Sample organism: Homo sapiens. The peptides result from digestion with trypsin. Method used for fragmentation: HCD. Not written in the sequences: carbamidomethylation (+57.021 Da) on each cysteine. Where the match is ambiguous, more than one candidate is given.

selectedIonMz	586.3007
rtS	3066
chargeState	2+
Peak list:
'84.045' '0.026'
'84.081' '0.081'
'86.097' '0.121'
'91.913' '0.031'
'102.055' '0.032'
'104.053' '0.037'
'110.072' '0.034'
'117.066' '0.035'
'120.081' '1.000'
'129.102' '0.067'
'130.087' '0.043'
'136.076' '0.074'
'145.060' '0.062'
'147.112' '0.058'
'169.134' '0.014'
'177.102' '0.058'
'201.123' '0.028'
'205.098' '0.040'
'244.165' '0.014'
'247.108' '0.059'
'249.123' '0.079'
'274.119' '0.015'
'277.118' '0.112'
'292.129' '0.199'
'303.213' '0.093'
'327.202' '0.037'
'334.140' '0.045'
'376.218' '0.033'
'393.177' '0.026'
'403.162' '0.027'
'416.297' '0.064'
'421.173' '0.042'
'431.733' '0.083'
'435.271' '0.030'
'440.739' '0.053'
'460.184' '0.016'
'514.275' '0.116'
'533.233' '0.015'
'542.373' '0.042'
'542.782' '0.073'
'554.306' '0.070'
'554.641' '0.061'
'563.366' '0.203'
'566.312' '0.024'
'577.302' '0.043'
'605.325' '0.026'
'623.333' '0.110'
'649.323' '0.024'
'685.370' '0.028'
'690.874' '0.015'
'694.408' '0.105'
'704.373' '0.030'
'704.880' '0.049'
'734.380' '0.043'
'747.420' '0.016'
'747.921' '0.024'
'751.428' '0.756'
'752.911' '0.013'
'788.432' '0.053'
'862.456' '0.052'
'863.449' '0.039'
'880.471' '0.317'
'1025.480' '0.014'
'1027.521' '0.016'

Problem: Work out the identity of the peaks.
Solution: 147.112 is y1, 303.213 is y2, 416.297 is y3, 563.366 is y4, 694.408 is y5, 751.428 is y6, 376.218 is y6++, 880.471 is y7, 440.739 is y7++, 514.275 is y8++, 542.782 is y9++, 145.060 is b2, 292.129 is b3, 421.173 is b4, 1025.480 is b9, 129.102 is y1-H2O, 130.087 is y1-NH3, 862.456 is y7-H2O, 863.449 is y7-NH3, 431.733 is y7-H2O++, 274.119 is b3-H2O, 403.162 is b4-H2O, 460.184 is b5-H2O, 117.066 is a2, 393.177 is a4, 577.302 is precursor-H2O++, 177.102 is GF-CO internal, 205.098 is GF internal, 249.123 is FE-CO internal, 277.118 is FE internal, 334.140 is GFE internal, 84.045 is E-H2O immonium, 84.081 is K-NH3 immonium, 86.097 is L/I immonium, 102.055 is E immonium, 104.053 is M immonium, 120.081 is F immonium

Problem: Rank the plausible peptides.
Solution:
#1 SGFEGMFIRK 99%

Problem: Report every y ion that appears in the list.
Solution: y1, y2, y3, y4, y5, y6, y7, y8 and y9.

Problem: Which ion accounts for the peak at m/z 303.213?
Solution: The ion y2 accounts for m/z 303.213: the last 2 residues (RK), charge 1+.

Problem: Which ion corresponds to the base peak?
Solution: The peak at m/z 120.081 belongs to F immonium, i.e. the immonium ion of phenylalanine.